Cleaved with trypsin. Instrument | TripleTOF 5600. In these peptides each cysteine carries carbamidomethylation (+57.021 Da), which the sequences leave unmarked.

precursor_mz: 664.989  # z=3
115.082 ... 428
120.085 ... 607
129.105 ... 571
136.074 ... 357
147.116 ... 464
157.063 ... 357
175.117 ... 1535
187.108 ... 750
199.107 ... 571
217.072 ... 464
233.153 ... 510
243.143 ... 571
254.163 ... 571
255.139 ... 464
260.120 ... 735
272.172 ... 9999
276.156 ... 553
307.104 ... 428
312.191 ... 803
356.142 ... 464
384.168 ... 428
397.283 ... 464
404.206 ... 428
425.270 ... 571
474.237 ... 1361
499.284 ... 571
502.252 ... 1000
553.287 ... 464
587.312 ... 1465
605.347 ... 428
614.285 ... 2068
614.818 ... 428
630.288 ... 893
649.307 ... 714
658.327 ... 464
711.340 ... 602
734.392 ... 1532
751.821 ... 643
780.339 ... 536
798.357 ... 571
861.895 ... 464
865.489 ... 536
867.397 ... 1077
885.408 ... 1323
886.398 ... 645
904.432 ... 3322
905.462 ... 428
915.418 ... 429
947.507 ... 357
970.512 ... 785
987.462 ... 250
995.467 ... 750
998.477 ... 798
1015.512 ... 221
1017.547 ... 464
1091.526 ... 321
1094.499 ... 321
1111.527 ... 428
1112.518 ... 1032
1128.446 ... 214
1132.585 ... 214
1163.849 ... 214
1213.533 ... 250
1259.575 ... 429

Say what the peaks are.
[(175.12, "y1"), (187.11, "a2"), (254.16, "y2-H2O"), (272.17, "y2"), (474.24, "y4"), (587.31, "y5"), (614.29, "b5"), (630.29, "b11^2+"), (711.34, "b6"), (734.39, "y6"), (867.40, "b8-H2O"), (885.41, "b8"), (995.47, "y8"), (998.48, "b9"), (1091.53, "y9-NH3"), (1112.52, "b10"), (1259.58, "b11")]

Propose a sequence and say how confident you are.
DVQRDPSSLNM[+15.9949]FLSDPR (0.99)

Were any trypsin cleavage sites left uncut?
The missed-cleavage count is 1, with no cut after R4.

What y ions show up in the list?
y1, y2, y4, y5, y6 and y8.

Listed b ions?
b5, b6, b8, b9, b10 and b11.